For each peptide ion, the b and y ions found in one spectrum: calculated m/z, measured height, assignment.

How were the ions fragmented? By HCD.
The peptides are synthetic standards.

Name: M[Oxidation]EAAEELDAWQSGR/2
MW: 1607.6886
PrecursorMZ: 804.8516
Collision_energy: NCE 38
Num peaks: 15
175.119 30 y1
232.140 11 y2
277.085 79 b2
319.172 27 y3
348.122 78 b3
419.159 7 b4
447.231 21 y4
633.310 24 y5
704.347 100 y6
819.374 43 y7
932.458 32 y8
1061.501 26 y9
1190.544 27 y10
1261.581 31 y11
1332.618 21 y12

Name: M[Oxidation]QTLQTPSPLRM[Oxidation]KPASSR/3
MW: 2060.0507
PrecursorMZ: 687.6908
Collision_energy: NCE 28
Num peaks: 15
175.119 7 y1
276.101 44 b2
377.149 18 b3
490.233 5 b4
517.273 13 y5
579.824 5 y10++
618.292 4 b5
645.368 16 y6
671.867 76 y12++
722.390 66 y13++
786.420 69 y14++
842.962 66 y15++
893.486 100 y16++
948.504 10 y8
957.515 9 y17++

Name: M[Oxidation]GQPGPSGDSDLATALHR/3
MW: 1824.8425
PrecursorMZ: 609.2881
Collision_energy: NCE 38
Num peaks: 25
175.119 68 y1
205.064 36 b2
299.177 4 y5++
312.178 35 y2
333.123 90 b3
391.238 2 y7++
425.262 30 y3
487.197 8 b5
496.299 42 y4
578.291 4 y11++
597.347 88 y5
621.807 4 y12++
668.384 100 y6
670.334 33 y13++
698.844 17 y14++
747.371 43 y15++
781.468 57 y7
896.495 23 y8
983.527 56 y9
1045.389 3 b11
1098.554 12 y10
1155.575 40 y11
1242.607 36 y12
1339.660 4 y13
1396.682 13 y14